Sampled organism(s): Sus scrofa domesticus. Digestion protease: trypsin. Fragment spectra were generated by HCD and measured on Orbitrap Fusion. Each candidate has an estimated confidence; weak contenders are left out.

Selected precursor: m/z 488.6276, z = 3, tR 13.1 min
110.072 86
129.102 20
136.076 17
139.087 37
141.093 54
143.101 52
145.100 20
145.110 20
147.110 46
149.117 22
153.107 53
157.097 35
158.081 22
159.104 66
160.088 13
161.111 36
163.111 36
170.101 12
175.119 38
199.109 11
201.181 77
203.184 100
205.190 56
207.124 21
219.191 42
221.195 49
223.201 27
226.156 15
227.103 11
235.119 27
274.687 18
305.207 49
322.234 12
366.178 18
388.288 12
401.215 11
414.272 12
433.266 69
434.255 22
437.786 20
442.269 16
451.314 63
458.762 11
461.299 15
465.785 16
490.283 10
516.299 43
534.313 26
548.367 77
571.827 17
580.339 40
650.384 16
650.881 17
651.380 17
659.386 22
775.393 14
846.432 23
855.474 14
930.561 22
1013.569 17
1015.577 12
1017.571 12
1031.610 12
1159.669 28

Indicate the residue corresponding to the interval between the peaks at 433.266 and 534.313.
The residue matching the gap of 101.047 is threonine (T), residue mass 101.048.

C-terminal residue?
That is lysine (K).

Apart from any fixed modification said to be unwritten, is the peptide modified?
Yes. Mods: an iTRAQ 8-plex tag on the N-terminus and an iTRAQ 8-plex tag on K7.

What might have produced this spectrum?
[iTRAQ8plex]-QTPERPK[iTRAQ8plex]
Confidence in the match: probable

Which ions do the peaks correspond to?
y2^2 = 274.69; b1 = 433.27; y1 = 451.31; b5^2 = 458.76; y5^2 = 465.79; b2-H2O = 516.30; b2 = 534.31; y2 = 548.37; y5 = 930.56; b6 = 1013.57; y6 = 1031.61